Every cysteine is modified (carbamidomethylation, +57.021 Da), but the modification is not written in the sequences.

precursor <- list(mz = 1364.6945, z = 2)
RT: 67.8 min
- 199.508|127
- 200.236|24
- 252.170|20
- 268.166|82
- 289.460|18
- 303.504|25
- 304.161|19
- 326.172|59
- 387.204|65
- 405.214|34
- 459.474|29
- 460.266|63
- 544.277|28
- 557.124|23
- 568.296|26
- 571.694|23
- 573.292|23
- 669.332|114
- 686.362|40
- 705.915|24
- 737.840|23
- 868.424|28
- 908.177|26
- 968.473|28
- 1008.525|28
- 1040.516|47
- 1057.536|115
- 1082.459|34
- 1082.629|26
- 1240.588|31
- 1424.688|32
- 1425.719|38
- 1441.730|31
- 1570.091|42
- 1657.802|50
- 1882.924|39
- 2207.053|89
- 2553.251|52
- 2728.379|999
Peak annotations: b(3)-H2O (268.166), y(2) (304.161), int PVE (326.172), int SVFA (405.214), y(3) (460.266), int PVELE (568.296), y(5)-NH3 (669.332), y(5) (686.362), y(7)-NH3 (868.424), y(9)-NH3 (1040.516), y(9) (1057.536), y(11)-NH3 (1240.588), y(13)-NH3 (1424.688), y(13) (1441.730), y(15) (1657.802), y(17)-NH3 (1882.924), y(20)-H2O (2207.053), parent (2728.379)
Leading candidate: VSVFAPVELESEALAETAAQPERER, probability 90%
Modified residues: none; Theoretical neutral mass: 2727.3715 Da; Precursor mass error: +1.1 ppm; Share of listed intensity explained: 72%; Backbone bonds with an ion: 6 of 24; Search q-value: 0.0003; Stretches of unproven order: V1-E10, S11-E12, A13-E16, T17-Q20, P21-E22, E24-R25

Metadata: The sample derives from Schistosoma mansoni. Recorded for this sample: material: esophageal fragment; time: adult, 45 days after mouse infection. Digestion was done with trypsin.